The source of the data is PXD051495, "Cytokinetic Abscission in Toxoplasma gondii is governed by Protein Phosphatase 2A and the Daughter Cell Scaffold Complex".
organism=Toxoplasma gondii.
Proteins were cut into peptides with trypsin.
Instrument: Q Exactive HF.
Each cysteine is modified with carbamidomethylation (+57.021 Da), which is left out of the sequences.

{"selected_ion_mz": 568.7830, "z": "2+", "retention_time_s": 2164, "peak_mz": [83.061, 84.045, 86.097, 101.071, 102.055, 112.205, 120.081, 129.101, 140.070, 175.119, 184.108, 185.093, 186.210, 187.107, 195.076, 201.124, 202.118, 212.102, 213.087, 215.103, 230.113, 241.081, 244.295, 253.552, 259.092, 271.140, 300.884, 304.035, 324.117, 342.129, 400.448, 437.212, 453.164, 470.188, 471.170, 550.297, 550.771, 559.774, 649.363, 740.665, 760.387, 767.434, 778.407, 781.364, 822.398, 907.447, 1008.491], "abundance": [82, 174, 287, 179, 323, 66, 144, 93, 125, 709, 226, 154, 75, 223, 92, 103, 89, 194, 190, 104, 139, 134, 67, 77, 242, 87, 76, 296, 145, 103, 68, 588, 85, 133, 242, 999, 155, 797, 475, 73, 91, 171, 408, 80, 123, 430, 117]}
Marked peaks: 175.119 y1 +R, 437.212 y3 +FD, 550.297 y4 +I, 649.363 y5 +V, 778.407 y6 +E, 907.447 y7 +E, 1008.491 y8 +T, 230.113 b2 +QT, 760.387 y6-H2O, 212.102 b2-H2O, 213.087 b2-NH3, 342.129 b3-NH3, 470.188 b4-H2O, 471.170 b4-NH3, 101.071 a1, 202.118 a2, 559.774 p-H2O++, 241.081 EE-H2O internal, 259.092 EE internal, 84.045 imm E-H2O, 86.097 imm L/I, 102.055 imm E, 120.081 imm F
Likeliest peptide: QTEEVIFDR (99%)
Molecular formula: C49H77N13O18; Matched intensity: 72%; Cleavages seen: 7 of 8; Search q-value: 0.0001; Species: Toxoplasma gondii; Measured neutral mass: 1135.551 Da